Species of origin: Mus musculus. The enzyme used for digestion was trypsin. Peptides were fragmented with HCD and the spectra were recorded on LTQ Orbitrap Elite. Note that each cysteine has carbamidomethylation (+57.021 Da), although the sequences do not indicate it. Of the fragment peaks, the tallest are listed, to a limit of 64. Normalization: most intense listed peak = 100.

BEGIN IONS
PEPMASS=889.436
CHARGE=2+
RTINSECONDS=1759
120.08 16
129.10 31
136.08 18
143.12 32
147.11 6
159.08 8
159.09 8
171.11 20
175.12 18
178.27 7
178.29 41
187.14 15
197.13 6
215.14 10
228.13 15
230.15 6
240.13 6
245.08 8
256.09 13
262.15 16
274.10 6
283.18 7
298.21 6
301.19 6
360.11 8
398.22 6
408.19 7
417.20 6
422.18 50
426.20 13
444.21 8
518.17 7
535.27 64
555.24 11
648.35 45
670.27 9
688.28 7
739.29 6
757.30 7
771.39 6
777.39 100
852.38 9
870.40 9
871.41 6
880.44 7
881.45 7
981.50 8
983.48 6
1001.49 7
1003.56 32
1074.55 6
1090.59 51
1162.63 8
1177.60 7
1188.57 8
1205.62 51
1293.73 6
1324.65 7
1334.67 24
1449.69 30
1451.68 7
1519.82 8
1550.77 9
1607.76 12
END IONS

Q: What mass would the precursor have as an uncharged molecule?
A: (m/z − 1.00728) × 2 = 1776.857 Da.

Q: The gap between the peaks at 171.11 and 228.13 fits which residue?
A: Spacing 57.02 -> glycine (G), residue mass 57.02.

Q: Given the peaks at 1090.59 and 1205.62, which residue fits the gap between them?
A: Measured gap 115.03 versus residue mass 115.03: a match to aspartate (D).

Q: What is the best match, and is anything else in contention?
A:
  GLGTDEDSLIEIICSR, almost certain

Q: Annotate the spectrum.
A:
- 175.12: y(1)
- 262.15: y(2)
- 422.18: y(3)
- 535.27: y(4)
- 648.35: y(5)
- 777.39: y(6)
- 1003.56: y(8)
- 1090.59: y(9)
- 1205.62: y(10)
- 1334.67: y(11)
- 1449.69: y(12)
- 1607.76: y(14)
- 171.11: b(2)
- 228.13: b(3)
- 444.21: b(5)
- 688.28: b(7)
- 426.20: b(5)-H2O
- 555.24: b(6)-H2O
- 670.27: b(7)-H2O
- 757.30: b(8)-H2O
- 983.48: b(10)-H2O
- 143.12: a(2)
- 880.44: p-H2O++
- 159.08: GT internal
- 245.08: DE internal
- 256.09: GTD-H2O internal
- 274.10: GTD internal
- 360.11: DED internal